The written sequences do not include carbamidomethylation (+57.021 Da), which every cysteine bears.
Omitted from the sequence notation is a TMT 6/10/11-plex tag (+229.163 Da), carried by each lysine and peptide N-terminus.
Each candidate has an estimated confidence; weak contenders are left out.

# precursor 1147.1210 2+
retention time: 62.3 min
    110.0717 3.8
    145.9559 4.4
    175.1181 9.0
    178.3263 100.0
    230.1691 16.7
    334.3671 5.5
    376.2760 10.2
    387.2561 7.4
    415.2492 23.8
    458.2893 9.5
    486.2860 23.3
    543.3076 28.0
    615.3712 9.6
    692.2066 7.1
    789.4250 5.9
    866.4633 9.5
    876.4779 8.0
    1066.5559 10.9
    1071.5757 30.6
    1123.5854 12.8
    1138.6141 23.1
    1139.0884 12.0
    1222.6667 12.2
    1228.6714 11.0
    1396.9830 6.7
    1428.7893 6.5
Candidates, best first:
  GQAGPPESLGVPTAQEASVLR, probable
Molecular formula: C96[13C]4H166N27[15N]O33
Theoretical neutral mass: 2292.2277 Da
Explained intensity: 51%
Cleavages seen: 7 of 20
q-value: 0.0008
From protein: Nuclear receptor corepressor 2 (NCOR2, Q9Y618)
Location: 1176-1196
Annotation: 1071.5757 [y10] | 543.3076 [b4] | 415.2492 [b2] | 486.2860 [b3] | 1138.6141 [parent-17^2] | 230.1691 [tag ion] | 1123.5854 [b10] | 1222.6667 [b11] | 458.2893 [a3] | 866.4633 [b7] | 175.1181 [y1] | 387.2561 [a2]

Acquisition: The sample was sourced from Homo sapiens. enzyme=trypsin. Measured on Orbitrap Fusion Lumos (HCD).